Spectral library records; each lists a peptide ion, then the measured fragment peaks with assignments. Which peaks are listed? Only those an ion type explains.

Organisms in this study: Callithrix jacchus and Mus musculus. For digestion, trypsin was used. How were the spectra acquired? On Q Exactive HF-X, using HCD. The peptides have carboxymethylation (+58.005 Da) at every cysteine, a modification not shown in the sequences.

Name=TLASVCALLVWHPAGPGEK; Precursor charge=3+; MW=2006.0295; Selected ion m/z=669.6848
Ion m/z & RA (%) & label \\
147.112 & 7 & y1 \\
157.134 & 4 & internal LA-CO \\
159.092 & 5 & imm. W \\
159.113 & 4 & internal SV-CO \\
185.128 & 7 & internal LA \\
185.165 & 3 & internal LV-CO \\
187.108 & 5 & internal SV \\
187.144 & 100 & a2 \\
197.129 & 5 & b2-H2O \\
199.181 & 3 & internal LL-CO \\
213.161 & 4 & internal LV \\
215.139 & 41 & b2 \\
227.175 & 3 & internal LL \\
233.057 & 7 & internal CA \\
286.176 & 5 & b3 \\
332.126 & 4 & internal VCA \\
346.143 & 9 & internal CAL \\
355.198 & 4 & b4-H2O \\
419.159 & 3 & internal ASVC \\
430.229 & 3 & y4 \\
487.249 & 7 & y5 \\
558.287 & 9 & y6 \\
655.340 & 35 & y7 \\
774.385 & 5 & y8-H2O \\
792.402 & 9 & y8 \\
978.480 & 22 & y9 \\
1077.546 & 14 & y10 \\
1190.620 & 10 & y11 \\
Conf.: secure, 99%

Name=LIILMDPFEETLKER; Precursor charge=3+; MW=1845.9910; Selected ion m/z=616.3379
Ion m/z & RA (%) & label \\
175.119 & 26 & y1 \\
199.180 & 100 & a2 \\
227.175 & 66 & b2 \\
340.259 & 9 & b3 \\
360.156 & 10 & internal LMD \\
574.801 & 26 & y9²⁺ \\
646.388 & 10 & y5 \\
775.428 & 15 & y6 \\
1051.541 & 11 & y8 \\
1148.592 & 33 & y9 \\
1263.608 & 9 & y10 \\
Conf.: secure, 99%